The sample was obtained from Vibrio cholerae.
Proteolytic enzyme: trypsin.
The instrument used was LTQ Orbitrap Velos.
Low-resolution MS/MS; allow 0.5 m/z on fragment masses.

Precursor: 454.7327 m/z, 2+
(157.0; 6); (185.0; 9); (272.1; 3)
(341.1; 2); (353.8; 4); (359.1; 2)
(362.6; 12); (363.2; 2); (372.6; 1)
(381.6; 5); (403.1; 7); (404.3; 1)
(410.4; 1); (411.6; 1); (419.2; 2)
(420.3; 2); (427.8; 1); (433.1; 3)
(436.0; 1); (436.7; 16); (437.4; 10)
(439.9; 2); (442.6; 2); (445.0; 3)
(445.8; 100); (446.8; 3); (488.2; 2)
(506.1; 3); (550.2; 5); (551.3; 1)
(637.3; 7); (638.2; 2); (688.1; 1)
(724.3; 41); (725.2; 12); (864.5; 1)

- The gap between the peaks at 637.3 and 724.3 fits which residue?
  The observed gap, 87.0, agrees with the residue mass of serine (S), 87.0.

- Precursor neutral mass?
  In daltons, 907.451, from (m/z − 1.00728) × 2.

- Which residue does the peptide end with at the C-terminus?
  That is arginine (R).

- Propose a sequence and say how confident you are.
  ALSSFNNR
How sure: 99%

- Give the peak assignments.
  y3+ at 403.1, y4+ at 550.2, y5+ at 637.3, y6+ at 724.3, y6++ at 362.6, b2+ at 185.0, b5+ at 506.1, b4-H2O+ at 341.1, precursor-H2O++ at 445.8, y3+ M+1 at 404.3, y4+ M+1 at 551.3, y5+ M+1 at 638.2, y6+ M+1 at 725.2